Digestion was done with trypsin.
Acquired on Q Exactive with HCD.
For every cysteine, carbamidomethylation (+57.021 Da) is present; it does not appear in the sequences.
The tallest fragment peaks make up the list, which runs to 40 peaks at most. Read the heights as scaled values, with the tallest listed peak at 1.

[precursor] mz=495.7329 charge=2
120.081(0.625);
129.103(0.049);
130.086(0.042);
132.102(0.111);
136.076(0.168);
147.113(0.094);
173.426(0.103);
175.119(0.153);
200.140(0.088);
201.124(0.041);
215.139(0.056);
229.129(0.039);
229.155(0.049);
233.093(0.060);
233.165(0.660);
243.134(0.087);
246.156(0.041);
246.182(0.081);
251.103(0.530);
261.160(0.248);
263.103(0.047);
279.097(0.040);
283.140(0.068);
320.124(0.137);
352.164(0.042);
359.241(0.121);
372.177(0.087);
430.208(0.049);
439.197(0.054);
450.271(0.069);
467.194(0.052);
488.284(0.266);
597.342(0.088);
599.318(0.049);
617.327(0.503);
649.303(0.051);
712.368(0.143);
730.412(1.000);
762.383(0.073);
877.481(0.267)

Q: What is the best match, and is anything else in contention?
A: DYDFGFVK
How sure: confident, 99%

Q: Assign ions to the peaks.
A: 120.081 is imm F, 129.103 is y1-H2O, 130.086 is y1-NH3, 136.076 is imm Y, 147.113 is y1, 229.155 is y2-NH3, 246.182 is y2, 251.103 is a2, 279.097 is b2, 320.124 is DFG internal, 352.164 is FGF internal, 450.271 is y4, 467.194 is DFGF internal, 597.342 is y5, 712.368 is y6

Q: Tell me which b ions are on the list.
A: b2.

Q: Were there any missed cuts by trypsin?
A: No missed cleavages.

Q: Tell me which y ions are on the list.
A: y1, y2, y4, y5 and y6.